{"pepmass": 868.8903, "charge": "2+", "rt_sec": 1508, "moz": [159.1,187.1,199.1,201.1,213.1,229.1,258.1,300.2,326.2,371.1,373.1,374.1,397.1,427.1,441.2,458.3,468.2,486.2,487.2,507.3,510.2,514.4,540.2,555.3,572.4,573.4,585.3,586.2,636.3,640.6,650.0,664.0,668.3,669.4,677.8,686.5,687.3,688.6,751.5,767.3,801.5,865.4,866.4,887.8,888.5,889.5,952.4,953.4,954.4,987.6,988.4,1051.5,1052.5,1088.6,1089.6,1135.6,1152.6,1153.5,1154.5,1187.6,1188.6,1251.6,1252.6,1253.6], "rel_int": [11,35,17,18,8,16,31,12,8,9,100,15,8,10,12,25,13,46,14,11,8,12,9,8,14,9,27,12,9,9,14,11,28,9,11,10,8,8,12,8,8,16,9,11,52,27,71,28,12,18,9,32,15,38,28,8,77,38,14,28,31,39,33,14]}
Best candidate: DAADIVTVSNDENAM[Oxidation]R [99%]
Modifications: oxidation on M15
Formula: C68H113N21O30S
Calculated mass: 1735.7683 Da
Share of listed intensity explained: 57%
Backbone bonds with an ion: 10 of 15
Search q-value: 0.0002
Taxon: Ruminiclostridium cellulolyticum
Order not shown by the fragments: D1-A2, N10-D11, N13-R16
Peak assignments:
b4 373.1
y10 1152.6
y8 952.4
b5 486.2
y11 1251.6
y10 isotope 1153.5
b2 187.1
y11 isotope 1252.6
y9 1051.5
b3 258.1
b7-18 668.3
y8 isotope 953.4
b6 585.3
a5 458.3
y7 865.4
b4 isotope 374.1
y9 isotope 1052.5
b5 isotope 487.2
b5-18 468.2
b6 isotope 586.2
y4 507.3
a2 159.1
b7 686.5
y5 636.3
y7 isotope 866.4
b7-18 isotope 669.4

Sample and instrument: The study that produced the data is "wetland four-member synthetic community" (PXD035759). Sample details: organism: Ruminiclostridium cellulolyticum + Desulfovibrio vulgaris + Methanospirillum hungatei + Methanosaeta concilii; strain: H10 + Hildenborough + JF-1 + GP6; material: cells (quad-culture cell pellet); medium: modified VM medium with 10 g/L cellulose. Peptides were produced with trypsin as the protease. Spectra from LTQ Orbitrap Elite, fragmentation method HCD. Low-resolution MS/MS; allow 0.5 m/z on fragment masses.